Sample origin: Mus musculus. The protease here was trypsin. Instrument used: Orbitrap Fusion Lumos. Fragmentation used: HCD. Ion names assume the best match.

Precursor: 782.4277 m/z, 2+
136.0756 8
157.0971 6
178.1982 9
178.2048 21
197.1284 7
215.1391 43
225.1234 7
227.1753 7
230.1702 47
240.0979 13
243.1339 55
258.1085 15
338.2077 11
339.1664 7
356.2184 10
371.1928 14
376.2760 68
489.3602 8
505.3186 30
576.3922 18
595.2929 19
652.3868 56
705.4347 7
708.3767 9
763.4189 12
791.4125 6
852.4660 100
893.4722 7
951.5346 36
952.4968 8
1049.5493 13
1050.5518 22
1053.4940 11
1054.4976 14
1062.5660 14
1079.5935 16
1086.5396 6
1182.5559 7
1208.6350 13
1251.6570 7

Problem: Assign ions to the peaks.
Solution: y1 +K(+229.16) (376.2760), y2 +E (505.3186), y3 +F (652.3868), y5 +AE (852.4660), y6 +V (951.5346), y7 +Q (1079.5935), y8 +E (1208.6350), b2 +EL (243.1339), b3 +L (356.2184), y4-H2O (763.4189), y7-NH3 (1062.5660), b2-H2O (225.1234), b3-H2O (338.2077), a2 (215.1391), LL internal (227.1753), EQ-H2O internal (240.0979), EQ internal (258.1085), LEQ internal (371.1928), intact tag (230.1702)

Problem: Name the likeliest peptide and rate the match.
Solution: ELLEQVAEFEK(+229.16) (confidence 99%)

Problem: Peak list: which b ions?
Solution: b2 and b3.